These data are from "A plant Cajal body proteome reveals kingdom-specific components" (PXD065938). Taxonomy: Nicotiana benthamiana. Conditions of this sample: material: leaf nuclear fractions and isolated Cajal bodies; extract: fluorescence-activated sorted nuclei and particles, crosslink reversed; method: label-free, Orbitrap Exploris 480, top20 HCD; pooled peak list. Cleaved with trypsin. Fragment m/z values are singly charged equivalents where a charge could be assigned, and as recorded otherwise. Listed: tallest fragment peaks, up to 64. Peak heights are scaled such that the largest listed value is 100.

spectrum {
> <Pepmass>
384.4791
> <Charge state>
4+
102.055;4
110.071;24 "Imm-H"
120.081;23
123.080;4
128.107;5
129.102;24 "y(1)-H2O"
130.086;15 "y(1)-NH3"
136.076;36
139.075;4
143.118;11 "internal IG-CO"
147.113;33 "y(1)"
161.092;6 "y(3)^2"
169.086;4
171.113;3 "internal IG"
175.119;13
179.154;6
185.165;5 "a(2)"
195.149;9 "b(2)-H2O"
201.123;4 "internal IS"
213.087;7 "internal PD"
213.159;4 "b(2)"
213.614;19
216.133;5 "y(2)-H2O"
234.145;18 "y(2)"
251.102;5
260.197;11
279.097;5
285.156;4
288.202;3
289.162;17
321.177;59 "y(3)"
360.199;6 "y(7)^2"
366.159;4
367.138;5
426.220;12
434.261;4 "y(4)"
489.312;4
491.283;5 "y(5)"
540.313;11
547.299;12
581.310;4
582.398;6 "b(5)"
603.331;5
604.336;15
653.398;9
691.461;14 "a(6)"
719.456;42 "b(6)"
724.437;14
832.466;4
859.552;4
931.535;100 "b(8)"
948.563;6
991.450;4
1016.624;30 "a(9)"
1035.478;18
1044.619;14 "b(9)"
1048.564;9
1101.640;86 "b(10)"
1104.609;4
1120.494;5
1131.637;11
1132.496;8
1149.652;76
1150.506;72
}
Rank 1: VLK(me)QVHPDIGISSK
Confidence: very likely, 85%
Chemical formula: C69H119N19O20
Precursor error: -0.4 ppm
Precursor neutral mass: 1533.887 Da